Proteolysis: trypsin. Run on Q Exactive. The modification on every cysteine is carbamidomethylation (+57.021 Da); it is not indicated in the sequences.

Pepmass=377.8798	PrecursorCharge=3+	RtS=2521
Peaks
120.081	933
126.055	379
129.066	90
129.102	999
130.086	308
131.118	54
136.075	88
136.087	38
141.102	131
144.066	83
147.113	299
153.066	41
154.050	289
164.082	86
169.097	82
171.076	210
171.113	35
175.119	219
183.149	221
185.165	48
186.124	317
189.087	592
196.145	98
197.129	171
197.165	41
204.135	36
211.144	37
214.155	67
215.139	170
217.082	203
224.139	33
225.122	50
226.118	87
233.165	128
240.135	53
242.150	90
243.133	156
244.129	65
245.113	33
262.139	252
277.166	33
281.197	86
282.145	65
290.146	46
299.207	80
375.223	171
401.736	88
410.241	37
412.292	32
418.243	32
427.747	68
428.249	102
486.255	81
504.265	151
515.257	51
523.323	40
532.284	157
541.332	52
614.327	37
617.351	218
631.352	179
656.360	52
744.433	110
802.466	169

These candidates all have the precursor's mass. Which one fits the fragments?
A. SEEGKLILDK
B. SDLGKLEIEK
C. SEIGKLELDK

Candidate C.

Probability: 99%
Fragment annotation: 129.102 y1-H2O | 189.087 a2 | 130.086 y1-NH3 | 147.113 y1 | 262.139 y2 | 617.351 y5 | 217.082 b2 | 375.223 y3 | 802.466 y7 | 504.265 y4 | 428.249 internal EIGK | 401.736 y7^2+ | 486.255 y4-H2O | 299.207 internal IGK | 244.129 y2-H2O | 245.113 y2-NH3 | 412.292 internal IGKL